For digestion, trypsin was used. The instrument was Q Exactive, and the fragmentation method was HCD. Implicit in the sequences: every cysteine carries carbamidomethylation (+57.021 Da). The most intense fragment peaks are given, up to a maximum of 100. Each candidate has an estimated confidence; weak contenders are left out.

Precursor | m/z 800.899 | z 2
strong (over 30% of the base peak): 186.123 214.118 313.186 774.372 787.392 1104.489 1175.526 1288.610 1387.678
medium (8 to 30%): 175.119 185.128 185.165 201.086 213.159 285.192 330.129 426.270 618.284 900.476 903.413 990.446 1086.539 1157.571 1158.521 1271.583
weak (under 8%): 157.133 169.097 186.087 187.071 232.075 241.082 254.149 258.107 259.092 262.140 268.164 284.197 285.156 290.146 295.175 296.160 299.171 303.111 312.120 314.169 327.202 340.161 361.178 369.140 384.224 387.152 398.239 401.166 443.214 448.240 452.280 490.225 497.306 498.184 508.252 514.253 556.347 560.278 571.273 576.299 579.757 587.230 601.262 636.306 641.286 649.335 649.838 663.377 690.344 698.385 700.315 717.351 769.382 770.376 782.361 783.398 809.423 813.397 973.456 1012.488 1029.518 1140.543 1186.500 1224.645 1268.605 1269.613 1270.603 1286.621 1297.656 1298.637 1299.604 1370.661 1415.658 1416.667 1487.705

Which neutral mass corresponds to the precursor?
The m/z less the proton mass (1.00728), all multiplied by 2, is 1599.783 Da.

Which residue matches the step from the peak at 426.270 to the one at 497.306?
The match is alanine (A): gap 71.036, residue mass 71.037.

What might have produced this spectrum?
{"NVVIANSEGVQEADR": "99%"}

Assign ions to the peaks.
1175.526  y11
214.118  b2
313.186  b3
1288.610  y12
186.123  a2
1104.489  y10
1387.678  y13
774.372  y7
990.446  y9
175.119  y1
185.128  IA internal
903.413  y8
426.270  b4
618.284  y5
213.159  VI internal
1271.583  y12-NH3
185.165  VI-CO internal
201.086  EA internal
285.192  a3
157.133  IA-CO internal
490.225  y4
361.178  y3
1370.661  y13-NH3
497.306  b5
296.160  b3-NH3
717.351  y6
398.239  VIAN internal
1270.603  y12-H2O
290.146  y2
295.175  b3-H2O
601.262  y5-NH3
284.197  VIA internal
258.107  QE internal
187.071  EG internal
285.156  GVQ internal
299.171  IAN internal
698.385  b7
579.757  y11-NH3²⁺
186.087  AN internal